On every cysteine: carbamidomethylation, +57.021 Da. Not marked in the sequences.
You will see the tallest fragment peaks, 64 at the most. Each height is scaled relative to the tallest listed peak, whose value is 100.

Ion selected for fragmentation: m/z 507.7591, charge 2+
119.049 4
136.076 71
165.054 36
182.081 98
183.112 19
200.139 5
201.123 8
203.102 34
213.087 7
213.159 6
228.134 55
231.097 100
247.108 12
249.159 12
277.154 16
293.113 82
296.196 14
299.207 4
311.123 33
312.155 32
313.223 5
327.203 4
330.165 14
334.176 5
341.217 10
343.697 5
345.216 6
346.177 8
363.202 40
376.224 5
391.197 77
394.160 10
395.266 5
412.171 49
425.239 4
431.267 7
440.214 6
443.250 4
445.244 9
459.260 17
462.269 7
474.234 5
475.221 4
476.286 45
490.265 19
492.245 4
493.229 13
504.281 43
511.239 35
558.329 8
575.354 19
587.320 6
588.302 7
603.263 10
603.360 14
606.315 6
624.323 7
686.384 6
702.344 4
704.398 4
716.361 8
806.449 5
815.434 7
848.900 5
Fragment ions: 231.10: int. TE | 182.08: y1 | 293.11: y2-H2O | 391.20: b4 | 136.08: Imm-Y | 228.13: b3 | 412.17: y3 | 476.29: a5 | 504.28: b5 | 363.20: a4 | 511.24: y4 | 203.10: int. TE-CO | 311.12: y2 | 312.16: int. VTE-H2O | 183.11: int. VT-H2O | 277.15: int. LY | 330.17: int. VTE | 493.23: y4-H2O | 249.16: int. LY-CO | 394.16: y3-H2O | 201.12: int. VT | 213.09: int. TE-H2O | 815.43: b8-H2O | 624.32: y5 | 686.38: b7-H2O | 606.32: y5-H2O | 213.16: int. IV | 200.14: a3 | 334.18: int. GLY | 376.22: int. YIV | 443.25: int. IVTE | 704.40: b7
Putative IDs:
  GGLYIVTEY	99%
Monoisotopic mass: 1013.5070 Da
Share of listed intensity explained: 77%
Bonds covered: 6 of 8
Protein's organism: Homo sapiens

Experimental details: Taxonomy: Homo sapiens. Fragmentation technique: HCD.